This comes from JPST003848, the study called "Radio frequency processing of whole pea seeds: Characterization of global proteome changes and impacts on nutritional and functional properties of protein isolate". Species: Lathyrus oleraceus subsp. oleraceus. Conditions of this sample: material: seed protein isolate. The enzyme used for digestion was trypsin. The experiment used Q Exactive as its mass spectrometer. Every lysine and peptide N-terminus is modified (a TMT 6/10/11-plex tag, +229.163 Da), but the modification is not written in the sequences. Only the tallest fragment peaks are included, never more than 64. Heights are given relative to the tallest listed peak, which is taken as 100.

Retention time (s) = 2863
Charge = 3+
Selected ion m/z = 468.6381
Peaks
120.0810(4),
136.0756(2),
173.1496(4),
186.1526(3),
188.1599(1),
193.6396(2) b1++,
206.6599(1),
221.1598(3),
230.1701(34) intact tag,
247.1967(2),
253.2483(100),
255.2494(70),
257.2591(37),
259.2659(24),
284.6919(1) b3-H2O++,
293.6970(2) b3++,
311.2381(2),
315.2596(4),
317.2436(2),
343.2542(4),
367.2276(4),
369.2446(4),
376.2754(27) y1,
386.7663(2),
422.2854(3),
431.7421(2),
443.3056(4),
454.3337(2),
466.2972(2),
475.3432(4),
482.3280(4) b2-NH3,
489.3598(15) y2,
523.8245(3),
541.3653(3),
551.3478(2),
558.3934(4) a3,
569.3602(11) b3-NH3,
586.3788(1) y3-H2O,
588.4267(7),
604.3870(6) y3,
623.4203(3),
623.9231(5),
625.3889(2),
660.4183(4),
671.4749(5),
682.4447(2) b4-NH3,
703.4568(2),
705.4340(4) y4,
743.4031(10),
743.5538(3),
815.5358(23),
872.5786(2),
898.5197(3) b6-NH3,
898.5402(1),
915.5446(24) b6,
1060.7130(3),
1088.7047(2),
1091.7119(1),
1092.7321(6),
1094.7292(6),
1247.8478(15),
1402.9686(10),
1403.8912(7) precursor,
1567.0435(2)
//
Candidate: RLSLTDLK
Chance of being right: 50%
Other candidates: RLSLTDIK (50%)
Leucine and isoleucine cannot be told apart here.